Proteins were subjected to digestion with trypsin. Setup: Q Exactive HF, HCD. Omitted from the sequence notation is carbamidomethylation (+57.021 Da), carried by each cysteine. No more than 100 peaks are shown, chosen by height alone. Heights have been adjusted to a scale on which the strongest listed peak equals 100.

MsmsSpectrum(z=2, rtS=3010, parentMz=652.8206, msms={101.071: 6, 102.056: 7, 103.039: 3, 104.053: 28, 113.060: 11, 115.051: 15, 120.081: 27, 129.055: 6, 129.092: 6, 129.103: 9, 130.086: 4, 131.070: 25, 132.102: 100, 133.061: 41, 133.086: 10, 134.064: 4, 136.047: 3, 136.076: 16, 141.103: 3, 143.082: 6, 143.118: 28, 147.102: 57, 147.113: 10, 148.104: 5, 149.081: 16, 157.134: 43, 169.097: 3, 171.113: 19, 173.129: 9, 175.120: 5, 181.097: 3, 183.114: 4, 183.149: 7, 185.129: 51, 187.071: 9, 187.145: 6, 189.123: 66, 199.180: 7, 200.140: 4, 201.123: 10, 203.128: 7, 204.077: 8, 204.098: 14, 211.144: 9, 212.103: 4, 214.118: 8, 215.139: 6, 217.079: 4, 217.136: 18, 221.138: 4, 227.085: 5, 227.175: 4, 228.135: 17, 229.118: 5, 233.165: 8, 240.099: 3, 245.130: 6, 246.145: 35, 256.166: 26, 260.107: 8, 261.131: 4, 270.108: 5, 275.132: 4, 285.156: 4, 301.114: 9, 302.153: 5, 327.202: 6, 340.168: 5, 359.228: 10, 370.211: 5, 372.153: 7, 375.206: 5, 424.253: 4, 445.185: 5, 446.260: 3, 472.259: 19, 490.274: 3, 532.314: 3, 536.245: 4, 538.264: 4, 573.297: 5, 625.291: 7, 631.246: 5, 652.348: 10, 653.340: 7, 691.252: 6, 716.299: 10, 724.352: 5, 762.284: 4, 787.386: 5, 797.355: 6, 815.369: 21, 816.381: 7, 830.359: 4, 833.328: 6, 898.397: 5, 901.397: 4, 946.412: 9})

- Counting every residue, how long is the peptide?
  Its length is 14 residues.

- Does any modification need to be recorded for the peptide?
  No, there is none to report.

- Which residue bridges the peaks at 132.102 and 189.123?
  Spacing 57.021 -> glycine (G), residue mass 57.021.

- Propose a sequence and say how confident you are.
  ALAAGGDCVMLGGL
Probability correct: 99%

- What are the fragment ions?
  132.10 y1 | 189.12 y2 | 246.15 y3 | 359.23 y4 | 490.27 y5 | 185.13 b2 | 256.17 b3 | 327.20 b4 | 716.30 b8 | 815.37 b9 | 946.41 b10 | 171.11 y2-H2O | 228.14 y3-H2O | 538.26 b7-H2O | 797.36 b9-H2O | 157.13 a2 | 301.11 int. AGGD | 302.15 int. MLG | 104.05 imm M

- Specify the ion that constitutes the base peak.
  The peak at m/z 132.102 comes from y1, that is, the last residue (L), charge 1+.

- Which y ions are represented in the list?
  y1, y2, y3, y4 and y5.

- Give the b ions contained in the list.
  b2, b3, b4, b8, b9 and b10.

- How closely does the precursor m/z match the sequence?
  The theoretical m/z is 652.8205, which gives an error of +0.2 ppm.